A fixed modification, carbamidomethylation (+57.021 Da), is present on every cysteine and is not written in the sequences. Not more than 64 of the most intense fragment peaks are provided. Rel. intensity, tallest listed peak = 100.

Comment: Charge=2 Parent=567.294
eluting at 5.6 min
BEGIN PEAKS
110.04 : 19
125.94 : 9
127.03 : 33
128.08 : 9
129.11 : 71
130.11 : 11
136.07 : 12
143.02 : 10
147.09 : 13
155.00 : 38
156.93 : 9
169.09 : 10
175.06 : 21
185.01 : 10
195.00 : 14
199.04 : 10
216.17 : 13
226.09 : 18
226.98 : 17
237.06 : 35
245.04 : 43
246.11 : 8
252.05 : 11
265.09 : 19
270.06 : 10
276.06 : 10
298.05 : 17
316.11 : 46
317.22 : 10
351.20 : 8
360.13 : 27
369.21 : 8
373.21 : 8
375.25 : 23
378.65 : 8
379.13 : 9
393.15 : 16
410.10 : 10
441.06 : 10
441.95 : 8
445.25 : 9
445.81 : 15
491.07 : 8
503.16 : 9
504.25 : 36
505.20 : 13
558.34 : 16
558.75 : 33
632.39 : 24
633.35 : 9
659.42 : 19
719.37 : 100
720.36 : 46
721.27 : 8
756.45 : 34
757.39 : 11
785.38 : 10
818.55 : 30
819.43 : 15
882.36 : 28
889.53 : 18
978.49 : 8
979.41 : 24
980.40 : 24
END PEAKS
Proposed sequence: EDAVSKEVTR
Reliability: near certain
Mods: none
Formula: C46H80N14O19
Calculated mass: 1132.5724 Da
Share of listed intensity explained: 41%
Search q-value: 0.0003
Protein's organism: Homo sapiens
Residues whose order the peaks leave open: E1-D2
Peak annotations: {"y6": 719.37, "y6 M+1": 720.36, "b3": 316.11, "b2": 245.04, "y4": 504.25, "prec-H2O 2+": 558.75, "y7": 818.55, "y5": 632.39, "y3": 375.25, "y1": 175.06, "y8": 889.53, "b3-H2O": 298.05, "y7 M+1": 819.43, "y4 M+1": 505.20, "y2": 276.06, "y5 M+1": 633.35, "y8 2+": 445.25, "y6-H2O 2+": 351.20}

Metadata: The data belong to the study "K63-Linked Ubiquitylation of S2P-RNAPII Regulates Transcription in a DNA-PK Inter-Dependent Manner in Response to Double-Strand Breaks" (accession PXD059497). Sample from Homo sapiens. Sample details: strain: U2OS; material: cell lysate immunoprecipitate; treatment: neocarzinostatin; time: 2 h; antibody: control IgG; extract: immunoprecipitation, on-bead digestion. The digestion used trypsin. Run on Orbitrap Fusion Lumos, fragmented with HCD. Low-resolution MS/MS; allow 0.5 m/z on fragment masses.